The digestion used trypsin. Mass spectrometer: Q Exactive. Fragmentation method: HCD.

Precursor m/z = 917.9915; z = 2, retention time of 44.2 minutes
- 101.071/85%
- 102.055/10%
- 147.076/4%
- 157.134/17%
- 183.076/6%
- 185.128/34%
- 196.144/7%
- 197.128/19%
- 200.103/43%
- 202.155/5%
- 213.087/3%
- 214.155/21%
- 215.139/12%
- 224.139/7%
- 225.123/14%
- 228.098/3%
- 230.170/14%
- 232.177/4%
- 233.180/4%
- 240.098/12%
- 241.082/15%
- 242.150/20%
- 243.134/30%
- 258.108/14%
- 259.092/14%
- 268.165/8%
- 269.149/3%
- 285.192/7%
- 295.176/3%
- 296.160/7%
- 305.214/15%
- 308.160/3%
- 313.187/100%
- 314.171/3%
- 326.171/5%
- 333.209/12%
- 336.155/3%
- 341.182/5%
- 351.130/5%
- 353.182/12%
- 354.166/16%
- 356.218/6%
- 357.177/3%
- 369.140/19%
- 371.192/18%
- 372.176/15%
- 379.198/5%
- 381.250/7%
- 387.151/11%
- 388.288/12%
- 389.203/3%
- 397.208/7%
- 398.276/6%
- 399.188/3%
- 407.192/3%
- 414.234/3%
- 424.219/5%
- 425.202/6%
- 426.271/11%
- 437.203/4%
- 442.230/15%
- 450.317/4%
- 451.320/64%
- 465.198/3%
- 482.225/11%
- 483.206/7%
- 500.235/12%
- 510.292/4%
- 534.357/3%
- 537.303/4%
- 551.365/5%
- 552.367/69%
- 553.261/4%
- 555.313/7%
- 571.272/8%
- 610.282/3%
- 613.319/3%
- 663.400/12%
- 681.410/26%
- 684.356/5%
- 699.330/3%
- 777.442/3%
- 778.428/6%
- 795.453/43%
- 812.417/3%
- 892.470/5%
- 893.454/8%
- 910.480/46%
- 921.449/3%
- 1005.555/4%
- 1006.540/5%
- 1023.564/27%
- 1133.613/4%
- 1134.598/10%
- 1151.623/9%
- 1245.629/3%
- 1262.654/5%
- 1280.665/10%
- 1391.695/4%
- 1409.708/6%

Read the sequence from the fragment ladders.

Precursor neutral mass is 1833.968 Da (m/z 917.9915, charge state 2+).

y series read C-terminus first; origin at water plus a proton (19.018):
y1 451.320: +432.302 = K(+304.21)
y2 552.367: +101.047 = T
y3 681.410: +129.043 = E
y4 795.453: +114.043 = N
y5 910.480: +115.027 = D
y6 1023.564: +113.084 = L/I
y7 1151.623: +128.059 = Q
y8 1280.665: +129.042 = E
y9 1409.708: +129.043 = E
Intact peptide (MH+) less the final y ion: 425.27 = a gap, left open

b series, N-terminal residue first, counted from a proton (1.007):
b2 185.128: +184.121 = possibly A + L/I (order not shown)
b3 313.187: +128.059 = Q
b4 426.271: +113.084 = L/I
b5 555.313: +129.042 = E
b6 684.356: +129.043 = E
b7 812.417: +128.061 = Q

These steps get as far as [gap 184.121]QLEEQLDNETK[+304.2071], leaving the gaps open. Read L as L or I.

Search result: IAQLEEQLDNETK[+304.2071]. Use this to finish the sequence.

Gap 184.121 -> IA (184.121)
Its calculated mass is 1833.964 Da, and the precursor gives 1833.968.

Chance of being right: 0.99
Peak identities:
- 451.320: y1
- 552.367: y2
- 681.410: y3
- 795.453: y4
- 910.480: y5
- 1023.564: y6
- 1151.623: y7
- 1280.665: y8
- 1409.708: y9
- 185.128: b2
- 313.187: b3
- 426.271: b4
- 555.313: b5
- 684.356: b6
- 812.417: b7
- 534.357: y2-18
- 663.400: y3-18
- 777.442: y4-18
- 778.428: y4-17
- 892.470: y5-18
- 893.454: y5-17
- 1005.555: y6-18
- 1006.540: y6-17
- 1133.613: y7-18
- 1134.598: y7-17
- 1262.654: y8-18
- 1391.695: y9-18
- 295.176: b3-18
- 296.160: b3-17
- 537.303: b5-18
- 157.134: a2
- 285.192: a3
- 398.276: a4
- 200.103: int AQ
- 214.155: int QL-28
- 215.139: int LE-28
- 225.123: int LE-18
- 240.098: int EQ-18
- 241.082: int EE-18
- 242.150: int QL
- 243.134: int LE
- 258.108: int EQ
- 259.092: int EE
- 353.182: int QLE-18
- 354.166: int LEE-18
- 357.177: int QLD
- 369.140: int EEQ-18
- 371.192: int QLE
- 372.176: int LEE
- 387.151: int EEQ
- 442.230: int AQLE
- 500.235: int QLEE
- 101.071: imm(Q)
- 102.055: imm(E)
- 305.214: intact tag